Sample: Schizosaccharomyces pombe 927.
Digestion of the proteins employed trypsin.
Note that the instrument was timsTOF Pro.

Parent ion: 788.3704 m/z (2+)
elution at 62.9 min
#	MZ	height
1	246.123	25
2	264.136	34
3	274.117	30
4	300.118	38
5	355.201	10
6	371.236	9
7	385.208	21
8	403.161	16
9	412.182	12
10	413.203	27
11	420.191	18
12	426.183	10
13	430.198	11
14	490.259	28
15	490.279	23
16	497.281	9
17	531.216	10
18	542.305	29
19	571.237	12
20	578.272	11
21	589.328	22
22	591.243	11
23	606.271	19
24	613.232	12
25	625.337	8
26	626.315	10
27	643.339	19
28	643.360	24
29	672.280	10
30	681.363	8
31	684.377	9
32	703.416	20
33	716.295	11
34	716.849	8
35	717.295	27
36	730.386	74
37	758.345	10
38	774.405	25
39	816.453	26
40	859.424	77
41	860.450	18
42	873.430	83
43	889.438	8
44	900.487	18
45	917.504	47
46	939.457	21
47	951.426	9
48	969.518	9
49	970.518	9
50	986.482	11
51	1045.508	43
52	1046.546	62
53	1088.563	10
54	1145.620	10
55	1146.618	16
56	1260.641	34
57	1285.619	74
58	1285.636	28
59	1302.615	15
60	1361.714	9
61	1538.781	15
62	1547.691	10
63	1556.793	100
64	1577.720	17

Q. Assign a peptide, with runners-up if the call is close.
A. SWEQWESTGNPVR
Match probability: 90%

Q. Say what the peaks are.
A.
371.236,y3
542.305,y5
643.360,y6
730.386,y7
859.424,y8
1045.508,y9
1302.615,y11
274.117,b2
403.161,b3
531.216,b4
717.295,b5
625.337,y6-H2O
626.315,y6-NH3
578.272,y10-H2O++
246.123,a2
Likely co-fragmented peptide: QSVDVETNIVSVER (2+, m/z 787.90): y4 490.259, y5 589.328, y7 816.453, y8 917.504, b9 986.482, y9 1046.546, y10 1145.620, y11 1260.641